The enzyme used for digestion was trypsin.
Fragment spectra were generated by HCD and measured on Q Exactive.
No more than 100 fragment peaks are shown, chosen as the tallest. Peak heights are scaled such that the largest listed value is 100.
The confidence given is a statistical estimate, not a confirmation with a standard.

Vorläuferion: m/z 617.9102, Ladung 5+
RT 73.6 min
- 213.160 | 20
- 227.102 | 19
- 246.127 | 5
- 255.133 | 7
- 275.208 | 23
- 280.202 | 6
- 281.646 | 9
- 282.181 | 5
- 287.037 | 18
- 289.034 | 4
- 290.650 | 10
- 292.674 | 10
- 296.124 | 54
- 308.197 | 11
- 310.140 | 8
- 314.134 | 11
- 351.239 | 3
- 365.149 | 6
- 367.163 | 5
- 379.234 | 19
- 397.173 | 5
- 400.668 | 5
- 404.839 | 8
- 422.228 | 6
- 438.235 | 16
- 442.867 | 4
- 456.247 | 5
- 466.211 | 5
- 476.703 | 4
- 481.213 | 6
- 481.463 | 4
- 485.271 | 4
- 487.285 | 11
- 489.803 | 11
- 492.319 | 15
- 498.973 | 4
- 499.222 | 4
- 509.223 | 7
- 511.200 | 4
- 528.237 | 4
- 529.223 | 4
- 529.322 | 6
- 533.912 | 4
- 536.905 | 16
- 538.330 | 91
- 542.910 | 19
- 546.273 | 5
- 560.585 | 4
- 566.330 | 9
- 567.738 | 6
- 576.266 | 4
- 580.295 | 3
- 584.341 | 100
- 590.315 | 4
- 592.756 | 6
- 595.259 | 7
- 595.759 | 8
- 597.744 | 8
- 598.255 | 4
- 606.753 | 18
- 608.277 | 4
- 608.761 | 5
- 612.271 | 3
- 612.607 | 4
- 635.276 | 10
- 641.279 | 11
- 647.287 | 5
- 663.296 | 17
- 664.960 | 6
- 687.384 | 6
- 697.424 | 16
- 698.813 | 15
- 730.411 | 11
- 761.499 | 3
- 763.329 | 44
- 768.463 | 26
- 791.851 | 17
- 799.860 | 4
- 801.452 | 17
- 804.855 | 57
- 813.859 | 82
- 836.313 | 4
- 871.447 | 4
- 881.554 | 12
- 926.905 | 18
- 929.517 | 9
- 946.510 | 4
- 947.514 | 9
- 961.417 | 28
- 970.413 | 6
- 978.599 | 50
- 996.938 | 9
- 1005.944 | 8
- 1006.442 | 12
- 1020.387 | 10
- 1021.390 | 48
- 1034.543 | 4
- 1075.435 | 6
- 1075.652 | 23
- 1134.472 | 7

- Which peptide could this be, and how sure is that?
  RQHSAC(mmts)ASTSHIAETPESAPPIALPPDKK
Reliability: confident

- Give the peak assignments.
  227.102 internal PE
246.127 b4-H2O²⁺
255.133 b4²⁺
275.208 y2
281.646 b5-H2O²⁺
282.181 internal PIA
290.650 b5²⁺
292.674 y5²⁺
296.124 internal PES-H2O
308.197 internal PPI
310.140 internal PPD
314.134 internal PES
365.149 b6²⁺
379.234 internal APPI
400.668 b7²⁺
404.839 b11³⁺
422.228 b3
438.235 internal PPDK
466.211 b13³⁺
487.285 y4
489.803 y9²⁺
492.319 internal PPIAL
509.223 b14³⁺
529.223 b10-H2O²⁺
529.322 y10-H2O²⁺
538.330 y10²⁺
542.910 b15³⁺
566.330 y5-H2O
580.295 b5
584.341 y5
597.744 b11-H2O²⁺
606.753 b11²⁺
647.287 b18³⁺
663.296 b12²⁺
697.424 y6
698.813 b13²⁺
730.411 y14²⁺
763.329 b14²⁺
768.463 y7
804.855 b15-H2O²⁺
813.859 b15²⁺
881.554 y8
926.905 b17²⁺
961.417 b18-H2O²⁺
970.413 b18²⁺
978.599 y9
996.938 b19-H2O²⁺
1005.944 b19²⁺
1006.442 b19²⁺ isotope
1075.435 b10
1075.652 y10

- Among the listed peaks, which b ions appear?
  b3, b4, b5, b6, b7, b10, b11, b12, b13, b14, b15, b17, b18 and b19.

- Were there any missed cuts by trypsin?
  Uncut after R1 and K28; total 2.